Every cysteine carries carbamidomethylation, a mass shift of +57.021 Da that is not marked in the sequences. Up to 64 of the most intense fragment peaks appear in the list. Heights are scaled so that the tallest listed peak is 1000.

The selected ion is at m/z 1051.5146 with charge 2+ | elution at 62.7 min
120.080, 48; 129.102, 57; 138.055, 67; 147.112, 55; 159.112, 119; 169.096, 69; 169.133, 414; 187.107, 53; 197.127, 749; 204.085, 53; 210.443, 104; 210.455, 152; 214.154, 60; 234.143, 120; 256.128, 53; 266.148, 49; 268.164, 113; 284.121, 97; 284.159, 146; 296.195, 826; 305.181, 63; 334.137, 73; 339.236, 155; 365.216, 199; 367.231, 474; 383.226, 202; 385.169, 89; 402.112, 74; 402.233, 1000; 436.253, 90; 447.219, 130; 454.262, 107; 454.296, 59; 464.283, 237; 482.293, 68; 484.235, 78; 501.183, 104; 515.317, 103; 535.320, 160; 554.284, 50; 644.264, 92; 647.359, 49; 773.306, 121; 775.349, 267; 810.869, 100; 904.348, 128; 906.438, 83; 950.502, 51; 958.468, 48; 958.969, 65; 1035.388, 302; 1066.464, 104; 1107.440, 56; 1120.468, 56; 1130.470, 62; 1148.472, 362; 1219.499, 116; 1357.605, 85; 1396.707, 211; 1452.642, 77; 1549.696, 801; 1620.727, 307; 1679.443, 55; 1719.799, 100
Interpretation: SVPVVAPGETVCEMMIPASK
Estimated probability: 90%
Modified residues: only the fixed ones
Chemical formula: C90H152N22O29S3
Monoisotopic mass: 2101.0258 Da
Explained intensity: 73%
Cleavages seen: 13 of 19
Source protein: Far upstream element-binding protein 3-like isoform X1 (LOC116290080, A0A6P8H924)
Protein positions: 194-213
Explained peaks: 402.233: y4, 296.195: internal-VPV, 1549.696: y14, 197.127: internal-VP, 367.231: internal-PVVA, 169.133: internal-VP-CO, 1620.727: y15, 775.349: y14++, 464.283: b5-H2O, 383.226: b4, 365.216: b4-H2O, 535.320: b6-H2O, 284.159: b3, 234.143: y2, 159.112: a2, 268.164: internal-VAP, 1066.464: y9, 515.317: y5, 1719.799: y16, 810.869: y15++, 284.121: internal-PGE, 644.264: internal-PGETVC, 385.169: internal-PGET, 906.438: y8, 484.235: internal-PGETV, 1452.642: y13, 169.096: b2-H2O, 482.293: b5, 958.969: y18++ 13C, 305.181: y3, 454.296: a5, 129.102: y1-H2O, 147.112: y1, 256.128: internal-PAS, 187.107: b2, 266.148: b3-H2O, 958.468: y18++

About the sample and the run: Derived from Actinia fragacea. Experimental condition: extract: SDT buffer protein extract, trypsin digest. Proteolysis: trypsin. Instrument of acquisition: Q Exactive HF.